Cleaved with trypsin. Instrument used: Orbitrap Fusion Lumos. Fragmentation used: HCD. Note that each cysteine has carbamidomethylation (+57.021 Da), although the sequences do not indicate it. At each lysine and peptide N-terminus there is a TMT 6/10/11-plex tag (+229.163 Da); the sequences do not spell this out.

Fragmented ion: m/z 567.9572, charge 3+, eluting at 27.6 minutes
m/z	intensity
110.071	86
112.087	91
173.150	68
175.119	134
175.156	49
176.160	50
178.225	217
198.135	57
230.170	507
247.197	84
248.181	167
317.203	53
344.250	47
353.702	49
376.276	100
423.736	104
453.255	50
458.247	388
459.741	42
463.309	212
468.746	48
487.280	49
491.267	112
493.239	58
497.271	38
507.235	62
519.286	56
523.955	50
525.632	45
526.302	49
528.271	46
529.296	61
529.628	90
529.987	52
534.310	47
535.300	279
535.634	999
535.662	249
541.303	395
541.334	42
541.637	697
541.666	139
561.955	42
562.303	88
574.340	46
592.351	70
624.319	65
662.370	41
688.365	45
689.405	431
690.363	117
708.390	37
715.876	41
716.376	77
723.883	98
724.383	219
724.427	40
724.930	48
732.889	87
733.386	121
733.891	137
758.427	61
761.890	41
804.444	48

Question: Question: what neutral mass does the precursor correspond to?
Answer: In daltons, 1700.850, from (m/z − 1.00728) × 3.

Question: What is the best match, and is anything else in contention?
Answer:
1. SSSAQRS[Phospho]PESK (firm)

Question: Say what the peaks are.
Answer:
230.17  whole tag
689.41  y4
458.25  b7-H3PO4++
535.30  precursor-H3PO4+++
463.31  y2
690.36  b5
491.27  b3
423.74  b6++
376.28  y1
112.09  imm(R-NH3)
562.30  b4
592.35  y3
507.24  b7++
758.43  y5-H3PO4
317.20  b1
534.31  a4
574.34  y3-H2O
561.96  precursor-H2O+++
662.37  a5

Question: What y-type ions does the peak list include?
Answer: y1, y2, y3 and y4.

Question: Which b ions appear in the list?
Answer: b1, b3, b4, b5, b6 and b7.